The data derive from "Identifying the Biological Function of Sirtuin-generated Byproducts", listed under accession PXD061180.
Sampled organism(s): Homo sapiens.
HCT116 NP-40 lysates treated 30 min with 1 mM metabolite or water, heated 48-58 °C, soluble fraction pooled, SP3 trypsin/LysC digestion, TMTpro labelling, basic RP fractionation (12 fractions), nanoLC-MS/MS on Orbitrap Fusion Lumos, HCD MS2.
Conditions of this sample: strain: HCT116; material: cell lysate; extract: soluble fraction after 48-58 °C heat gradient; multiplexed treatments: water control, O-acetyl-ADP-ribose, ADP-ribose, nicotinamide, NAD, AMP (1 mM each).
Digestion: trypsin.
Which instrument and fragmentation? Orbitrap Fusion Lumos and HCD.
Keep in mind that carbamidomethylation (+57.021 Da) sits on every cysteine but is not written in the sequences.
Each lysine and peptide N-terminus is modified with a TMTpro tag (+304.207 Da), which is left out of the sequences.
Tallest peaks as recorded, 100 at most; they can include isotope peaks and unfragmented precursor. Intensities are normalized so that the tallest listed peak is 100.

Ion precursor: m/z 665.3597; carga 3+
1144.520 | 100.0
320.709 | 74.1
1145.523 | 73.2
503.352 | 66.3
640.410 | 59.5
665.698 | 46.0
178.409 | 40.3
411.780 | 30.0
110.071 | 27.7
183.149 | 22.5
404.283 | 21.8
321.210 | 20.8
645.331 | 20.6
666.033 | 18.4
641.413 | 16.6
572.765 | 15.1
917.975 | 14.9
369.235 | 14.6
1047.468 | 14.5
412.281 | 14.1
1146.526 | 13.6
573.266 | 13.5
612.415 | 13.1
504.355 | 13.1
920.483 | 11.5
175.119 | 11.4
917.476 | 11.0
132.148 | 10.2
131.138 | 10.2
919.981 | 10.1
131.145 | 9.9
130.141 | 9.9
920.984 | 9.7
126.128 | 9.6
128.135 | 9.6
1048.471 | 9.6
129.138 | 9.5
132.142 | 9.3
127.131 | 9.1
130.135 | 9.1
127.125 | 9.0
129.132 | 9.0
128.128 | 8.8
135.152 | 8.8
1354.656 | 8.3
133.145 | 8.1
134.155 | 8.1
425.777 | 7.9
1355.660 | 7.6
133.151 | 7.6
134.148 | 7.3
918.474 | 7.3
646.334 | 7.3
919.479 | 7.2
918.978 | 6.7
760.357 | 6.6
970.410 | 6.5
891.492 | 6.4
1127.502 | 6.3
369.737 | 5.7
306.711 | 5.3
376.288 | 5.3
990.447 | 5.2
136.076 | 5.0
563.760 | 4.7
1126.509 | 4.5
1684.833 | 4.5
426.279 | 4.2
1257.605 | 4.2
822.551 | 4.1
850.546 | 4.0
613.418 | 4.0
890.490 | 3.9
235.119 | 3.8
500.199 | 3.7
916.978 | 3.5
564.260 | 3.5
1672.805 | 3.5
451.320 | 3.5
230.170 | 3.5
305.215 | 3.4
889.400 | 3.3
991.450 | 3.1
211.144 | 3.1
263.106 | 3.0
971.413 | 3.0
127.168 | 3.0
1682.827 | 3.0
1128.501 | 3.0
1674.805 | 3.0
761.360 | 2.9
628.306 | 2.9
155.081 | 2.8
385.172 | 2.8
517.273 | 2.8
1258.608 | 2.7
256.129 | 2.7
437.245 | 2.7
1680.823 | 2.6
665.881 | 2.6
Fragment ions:
  110.071 imm(H)
  126.128 reporter
  127.125 reporter
  127.131 reporter
  128.128 reporter
  128.135 reporter
  129.132 reporter
  129.138 reporter
  130.135 reporter
  130.141 reporter
  131.138 reporter
  131.145 reporter
  132.142 reporter
  132.148 reporter
  133.145 reporter
  133.151 reporter
  134.148 reporter
  134.155 reporter
  135.152 reporter
  155.081 int(PG)
  175.119 y1
  183.149 int(PL-CO)
  211.144 int(PL)
  235.119 int(HP)
  256.129 int(PGT)
  305.215 intact tag
  320.709 b3^2
  321.210 b3^2 iso1
  369.235 b4^2
  369.737 b4^2 iso1
  376.288 a1
  385.172 int(PGTE)
  404.283 b1
  425.777 b5^2
  426.279 b5^2 iso1
  500.199 int(PGTED)
  503.352 b2
  504.355 b2 iso1
  517.273 y4
  563.760 y10-H2O^2
  564.260 y10-H2O^2 iso1
  572.765 y10^2
  573.266 y10^2 iso1
  612.415 a3
  613.418 a3 iso1
  628.306 y5-NH3
  640.410 b3
  641.413 b3 iso1
  645.331 y5
  646.334 y5 iso1
  760.357 y6
  761.360 y6 iso1
  822.551 a5
  850.546 b5
  889.400 y7
  990.447 y8
  991.450 y8 iso1
  1047.468 y9
  1048.471 y9 iso1
  1126.509 y10-H2O
  1127.502 y10-NH3
  1128.501 y10-NH3 iso1
  1144.520 y10
  1145.523 y10 iso1
  1146.526 y10 iso2
  1257.605 y11
  1258.608 y11 iso1
  1354.656 y12
  1355.660 y12 iso1
Best hit: VVHPLPGTEDQLNDR
Conf.: 0.99
Not ruled out: n/a
Modifications: only the fixed ones
Precursor error: +1.0 ppm
Cleavages seen: 12 of 14
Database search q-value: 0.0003
Protein: E3 ubiquitin-protein ligase UBR5 (UBR5, O95071)
Residues: 7-21
Measured neutral mass: 1993.057 Da